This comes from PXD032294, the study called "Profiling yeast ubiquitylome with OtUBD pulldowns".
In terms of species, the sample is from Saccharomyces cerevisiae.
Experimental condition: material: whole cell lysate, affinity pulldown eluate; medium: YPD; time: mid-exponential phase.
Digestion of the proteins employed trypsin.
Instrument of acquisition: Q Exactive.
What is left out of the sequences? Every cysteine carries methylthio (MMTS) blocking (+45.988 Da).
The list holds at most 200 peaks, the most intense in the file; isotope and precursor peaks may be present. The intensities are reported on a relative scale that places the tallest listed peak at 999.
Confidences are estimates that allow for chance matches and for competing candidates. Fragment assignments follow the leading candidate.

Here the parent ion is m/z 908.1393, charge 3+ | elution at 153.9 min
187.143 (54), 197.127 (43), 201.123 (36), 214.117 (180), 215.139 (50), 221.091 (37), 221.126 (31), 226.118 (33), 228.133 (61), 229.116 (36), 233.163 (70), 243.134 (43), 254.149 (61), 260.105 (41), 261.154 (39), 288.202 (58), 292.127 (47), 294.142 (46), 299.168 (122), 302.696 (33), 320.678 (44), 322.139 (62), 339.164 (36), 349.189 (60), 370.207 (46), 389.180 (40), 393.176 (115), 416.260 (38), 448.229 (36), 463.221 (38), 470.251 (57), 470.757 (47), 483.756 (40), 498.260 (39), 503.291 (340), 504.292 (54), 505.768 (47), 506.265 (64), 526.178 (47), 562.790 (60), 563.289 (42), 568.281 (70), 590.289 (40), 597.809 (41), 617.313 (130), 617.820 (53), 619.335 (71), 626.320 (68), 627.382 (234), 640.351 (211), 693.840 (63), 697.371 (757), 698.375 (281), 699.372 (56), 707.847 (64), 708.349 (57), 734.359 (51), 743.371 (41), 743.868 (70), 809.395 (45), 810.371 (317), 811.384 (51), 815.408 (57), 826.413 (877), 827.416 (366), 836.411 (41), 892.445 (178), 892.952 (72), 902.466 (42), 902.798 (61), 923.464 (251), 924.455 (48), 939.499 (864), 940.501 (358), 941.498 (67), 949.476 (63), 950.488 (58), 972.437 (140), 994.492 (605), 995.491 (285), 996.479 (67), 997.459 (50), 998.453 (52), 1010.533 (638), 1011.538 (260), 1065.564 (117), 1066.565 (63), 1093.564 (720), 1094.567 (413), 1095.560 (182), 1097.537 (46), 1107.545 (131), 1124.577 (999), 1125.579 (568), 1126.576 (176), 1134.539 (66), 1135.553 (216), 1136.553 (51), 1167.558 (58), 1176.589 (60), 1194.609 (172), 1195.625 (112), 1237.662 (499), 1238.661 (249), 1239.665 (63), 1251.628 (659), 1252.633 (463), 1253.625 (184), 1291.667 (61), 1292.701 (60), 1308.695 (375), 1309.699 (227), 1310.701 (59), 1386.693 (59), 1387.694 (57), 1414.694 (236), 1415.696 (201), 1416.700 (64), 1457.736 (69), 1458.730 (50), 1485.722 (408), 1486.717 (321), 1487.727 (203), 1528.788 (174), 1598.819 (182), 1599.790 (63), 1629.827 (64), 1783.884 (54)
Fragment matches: 201.123 -> int. VT, 215.139 -> int. LE-CO, 221.091 -> int. GY, 228.133 -> int. LN, 229.116 -> int. DI, 233.163 -> a2, 243.134 -> int. LE, 261.154 -> b2, 288.202 -> y2, 292.127 -> int. GYA, 299.168 -> int. ALN, 320.678 -> y5 2+, 322.139 -> int. TGY, 349.189 -> y6 2+, 370.207 -> int. ALNA, 393.176 -> int. TGYA, 416.260 -> y3, 470.251 -> y8 2+, 470.757 -> y8 2+ M+1, 503.291 -> y4, 504.292 -> y4 M+1, 505.768 -> y9 2+, 562.790 -> y10 2+, 563.289 -> y10 2+ M+1, 597.809 -> b10 2+, 617.313 -> b11-H2O 2+, 617.820 -> b11-H2O 2+ M+1, 619.335 -> y11 2+, 626.320 -> b11 2+, 640.351 -> y5, 697.371 -> y6, 698.375 -> y6 M+1, 707.847 -> b12 2+, 708.349 -> b12 2+ M+1, 734.359 -> b13-H2O 2+, 743.371 -> b13 2+, 743.868 -> b13 2+ M+1, 809.395 -> y7-NH3, 810.371 -> b6, 815.408 -> y15 2+, 826.413 -> y7, 827.416 -> y7 M+1, 892.445 -> b16 2+, 892.952 -> b16 2+ M+1, 902.466 -> prec-NH3 3+, 902.798 -> prec-NH3 3+ M+1, 923.464 -> b7, 939.499 -> y8, 940.501 -> y8 M+1, 941.498 -> y8 M+2, 994.492 -> b8, 995.491 -> b8 M+1, 1010.533 -> y9, 1011.538 -> y9 M+1, 1065.564 -> a9, 1066.565 -> a9 M+1, 1093.564 -> b9, 1094.567 -> b9 M+1, 1107.545 -> y10-NH3, 1124.577 -> y10, 1125.579 -> y10 M+1, 1126.576 -> y10 M+2, 1176.589 -> b10-H2O, 1194.609 -> b10, 1237.662 -> y11, 1238.661 -> y11 M+1, 1239.665 -> y11 M+2, 1251.628 -> b11, 1252.633 -> b11 M+1, 1291.667 -> y12-NH3, 1308.695 -> y12, 1309.699 -> y12 M+1, 1310.701 -> y12 M+2, 1386.693 -> a12, 1387.694 -> a12 M+1, 1414.694 -> b12, 1415.696 -> b12 M+1, 1416.700 -> b12 M+2, 1457.736 -> a13, 1458.730 -> a13 M+1, 1485.722 -> b13, 1486.717 -> b13 M+1, 1487.727 -> b13 M+2, 1528.788 -> y14, 1598.819 -> b14, 1629.827 -> y15, 1783.884 -> b16
Call: LFDRYDIAVTGYALNALEGHSQLR - confident, 99%
Precursor error: +3.2 ppm; Intensity explained: 85%; Bonds covered: 18 of 23; Measured neutral mass: 2721.396 Da; Order taken from the database: L1-F2, D3-D6, L23-R24